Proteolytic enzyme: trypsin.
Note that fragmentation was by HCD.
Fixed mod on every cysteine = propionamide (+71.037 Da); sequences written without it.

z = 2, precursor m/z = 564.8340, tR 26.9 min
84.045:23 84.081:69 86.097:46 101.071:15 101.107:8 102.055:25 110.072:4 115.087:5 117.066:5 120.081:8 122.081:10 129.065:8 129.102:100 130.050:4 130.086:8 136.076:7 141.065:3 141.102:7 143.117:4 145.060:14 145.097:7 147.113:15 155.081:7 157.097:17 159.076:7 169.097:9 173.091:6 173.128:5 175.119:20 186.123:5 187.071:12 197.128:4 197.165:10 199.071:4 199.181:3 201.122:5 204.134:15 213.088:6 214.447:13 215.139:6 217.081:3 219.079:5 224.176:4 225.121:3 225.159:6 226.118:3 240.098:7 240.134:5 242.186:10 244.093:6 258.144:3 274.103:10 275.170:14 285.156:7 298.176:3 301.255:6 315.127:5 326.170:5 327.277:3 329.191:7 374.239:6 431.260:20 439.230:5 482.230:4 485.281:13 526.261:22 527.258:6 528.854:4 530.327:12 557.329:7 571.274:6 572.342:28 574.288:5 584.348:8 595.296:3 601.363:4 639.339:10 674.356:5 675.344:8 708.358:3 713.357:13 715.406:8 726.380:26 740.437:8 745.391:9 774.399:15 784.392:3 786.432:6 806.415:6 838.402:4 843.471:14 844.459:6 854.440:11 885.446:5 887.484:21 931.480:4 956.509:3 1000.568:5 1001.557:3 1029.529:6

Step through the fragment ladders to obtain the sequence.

Precursor m/z 564.8340, charge 2+, neutral mass 1127.653 Da.

y series, C-terminal residue first, counted from water plus a proton (19.018):
y1 147.113: +128.095 = K
y2 204.134: +57.021 = G
y3 275.170: +71.036 = A
y4 374.239: +99.069 = V
y 774.399: +400.160 = an open gap
y 887.484: +113.085 = L/I
y 1000.568: +113.084 = L/I
MH+ minus the last y ion: 128.09 = K

Result: KLL[400.160 Da]VAGK, incomplete where a mass is shown. L is written for L/I.

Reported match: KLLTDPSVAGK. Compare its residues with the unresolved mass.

TDPS weighs 400.159, for the gap of 400.160.
The whole peptide comes to 1127.655 Da, against 1127.653 measured.

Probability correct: 0.99
Fragment assignments: [(84.081, "imm. K-NH3"), (86.097, "imm. L/I"), (101.107, "a1"), (129.102, "y1-H2O"), (130.086, "y1-NH3"), (147.113, "y1"), (186.123, "y2-H2O"), (204.134, "y2"), (224.176, "b2-H2O"), (225.159, "b2-NH3"), (242.186, "b2"), (258.144, "y3-NH3"), (275.170, "y3"), (327.277, "a3"), (374.239, "y4"), (774.399, "y8"), (887.484, "y9"), (1000.568, "y10")]